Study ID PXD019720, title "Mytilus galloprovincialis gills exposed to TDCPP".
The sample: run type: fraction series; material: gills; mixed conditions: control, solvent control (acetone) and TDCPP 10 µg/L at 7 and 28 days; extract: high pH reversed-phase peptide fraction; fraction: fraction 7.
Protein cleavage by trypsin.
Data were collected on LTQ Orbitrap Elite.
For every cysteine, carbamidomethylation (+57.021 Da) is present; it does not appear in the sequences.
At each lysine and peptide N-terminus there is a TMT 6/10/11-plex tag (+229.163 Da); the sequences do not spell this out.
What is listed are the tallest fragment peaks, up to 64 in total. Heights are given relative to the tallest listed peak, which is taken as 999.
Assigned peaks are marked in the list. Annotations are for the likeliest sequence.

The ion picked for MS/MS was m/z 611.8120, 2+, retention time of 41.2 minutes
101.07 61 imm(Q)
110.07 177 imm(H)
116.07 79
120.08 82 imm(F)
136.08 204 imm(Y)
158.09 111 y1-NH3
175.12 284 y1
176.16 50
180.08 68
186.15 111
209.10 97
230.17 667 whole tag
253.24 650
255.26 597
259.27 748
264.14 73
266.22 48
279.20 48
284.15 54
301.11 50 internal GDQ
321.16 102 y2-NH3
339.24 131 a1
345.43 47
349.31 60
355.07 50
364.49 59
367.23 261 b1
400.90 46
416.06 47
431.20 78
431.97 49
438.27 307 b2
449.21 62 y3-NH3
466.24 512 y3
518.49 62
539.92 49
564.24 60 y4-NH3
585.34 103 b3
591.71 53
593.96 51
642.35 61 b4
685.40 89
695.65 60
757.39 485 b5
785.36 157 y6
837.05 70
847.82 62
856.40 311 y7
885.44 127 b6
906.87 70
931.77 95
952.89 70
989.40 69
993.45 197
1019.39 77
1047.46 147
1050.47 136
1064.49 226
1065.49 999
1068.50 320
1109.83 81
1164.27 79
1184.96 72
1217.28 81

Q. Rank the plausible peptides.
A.
1. HAFGDQYR, confident, 99%

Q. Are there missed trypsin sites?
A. No site was missed.